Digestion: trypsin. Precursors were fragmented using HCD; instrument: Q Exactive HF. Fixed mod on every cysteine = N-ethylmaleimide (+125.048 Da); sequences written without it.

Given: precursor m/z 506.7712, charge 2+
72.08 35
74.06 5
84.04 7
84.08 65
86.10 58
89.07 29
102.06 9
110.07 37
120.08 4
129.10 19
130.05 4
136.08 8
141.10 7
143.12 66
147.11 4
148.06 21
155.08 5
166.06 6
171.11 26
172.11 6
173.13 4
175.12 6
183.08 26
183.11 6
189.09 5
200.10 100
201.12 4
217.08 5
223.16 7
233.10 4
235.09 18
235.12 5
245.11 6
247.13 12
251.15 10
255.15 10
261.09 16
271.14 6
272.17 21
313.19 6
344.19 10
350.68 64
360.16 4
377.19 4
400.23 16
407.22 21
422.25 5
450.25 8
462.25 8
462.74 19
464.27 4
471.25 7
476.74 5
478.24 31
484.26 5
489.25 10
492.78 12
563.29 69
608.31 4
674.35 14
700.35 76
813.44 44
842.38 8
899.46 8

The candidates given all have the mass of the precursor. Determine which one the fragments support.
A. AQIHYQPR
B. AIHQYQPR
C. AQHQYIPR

(A)

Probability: 99%
Assigned peaks: 84.04: Q-NH3 immonium, 86.10: L/I immonium, 110.07: H immonium, 136.08: Y immonium, 172.11: a2, 175.12: y1, 183.08: b2-NH3, 200.10: b2, 223.16: int IH-CO, 251.15: int IH, 255.15: y2-NH3, 272.17: y2, 313.19: b3, 350.68: y5^2+, 400.23: y3, 407.22: y6^2+, 422.25: a4, 450.25: b4, 462.74: y7-NH3^2+, 471.25: y7^2+, 563.29: y4, 700.35: y5, 813.44: y6